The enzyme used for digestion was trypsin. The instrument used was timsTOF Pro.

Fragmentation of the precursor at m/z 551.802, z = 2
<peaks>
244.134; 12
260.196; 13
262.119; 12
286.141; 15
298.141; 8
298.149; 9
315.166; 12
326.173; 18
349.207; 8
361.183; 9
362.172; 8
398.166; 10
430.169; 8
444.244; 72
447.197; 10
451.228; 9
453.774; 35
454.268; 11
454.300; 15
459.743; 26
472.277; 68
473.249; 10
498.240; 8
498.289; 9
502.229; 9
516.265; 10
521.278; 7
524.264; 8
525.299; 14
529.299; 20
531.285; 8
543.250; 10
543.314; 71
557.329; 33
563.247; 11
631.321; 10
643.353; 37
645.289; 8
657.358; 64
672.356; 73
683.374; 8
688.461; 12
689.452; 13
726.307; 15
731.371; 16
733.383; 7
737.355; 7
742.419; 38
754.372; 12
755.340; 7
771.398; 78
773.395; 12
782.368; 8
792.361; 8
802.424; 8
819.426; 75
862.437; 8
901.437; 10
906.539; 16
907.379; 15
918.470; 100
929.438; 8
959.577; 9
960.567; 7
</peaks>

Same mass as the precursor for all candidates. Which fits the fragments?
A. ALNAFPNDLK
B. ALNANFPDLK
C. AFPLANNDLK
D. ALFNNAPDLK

D. Matched b and y ions per candidate: 4 for A, 6 for B, 1 for C and 8 for D.

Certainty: 99%
Assigned peaks:
260.196,y2
326.173,internal PDL
398.166,internal NAPD
447.197,internal FNNA
451.228,y8-NH3^2
454.268,y4-H2O
459.743,y8^2
472.277,y4
525.299,y5-H2O
543.250,b5-NH3
543.314,y5
631.321,b6
657.358,y6
754.372,y7-NH3
771.398,y7
901.437,y8-NH3
918.470,y8
Probable co-eluting peptide: GEVFDIPAEK, 2+, precursor 552.78. Ions: b3 286.141, y4 444.244, y5 557.329, y6 672.356, y7 819.426